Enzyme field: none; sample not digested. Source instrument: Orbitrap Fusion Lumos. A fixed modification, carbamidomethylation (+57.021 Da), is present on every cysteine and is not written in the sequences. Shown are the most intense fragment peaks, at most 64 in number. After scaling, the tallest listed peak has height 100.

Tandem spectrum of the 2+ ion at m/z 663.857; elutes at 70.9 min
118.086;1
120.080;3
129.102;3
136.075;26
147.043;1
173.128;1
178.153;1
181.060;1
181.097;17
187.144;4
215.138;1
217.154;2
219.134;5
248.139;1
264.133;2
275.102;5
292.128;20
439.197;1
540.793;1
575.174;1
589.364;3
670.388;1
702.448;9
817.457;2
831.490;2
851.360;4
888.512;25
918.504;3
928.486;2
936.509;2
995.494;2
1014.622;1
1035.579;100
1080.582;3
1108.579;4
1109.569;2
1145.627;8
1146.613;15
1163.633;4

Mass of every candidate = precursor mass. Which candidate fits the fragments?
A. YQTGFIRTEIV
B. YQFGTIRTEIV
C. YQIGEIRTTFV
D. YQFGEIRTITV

Answer: D

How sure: high
Fragment matches: y(1) (118.086); y(2) (219.134); y(5) (589.364); y(6) (702.448); y(7) (831.490); y(8) (888.512); y(9) (1035.579); y(10) (1163.633); b(2) (292.128); b(3) (439.197); b(8) (995.494); b(9) (1108.579); y(10)-H2O (1145.627); y(10)-NH3 (1146.613); b(2)-NH3 (275.102); a(2) (264.133); a(9) (1080.582); int TI-CO (187.144); int TI (215.138); immonium F (120.080); immonium Y (136.075)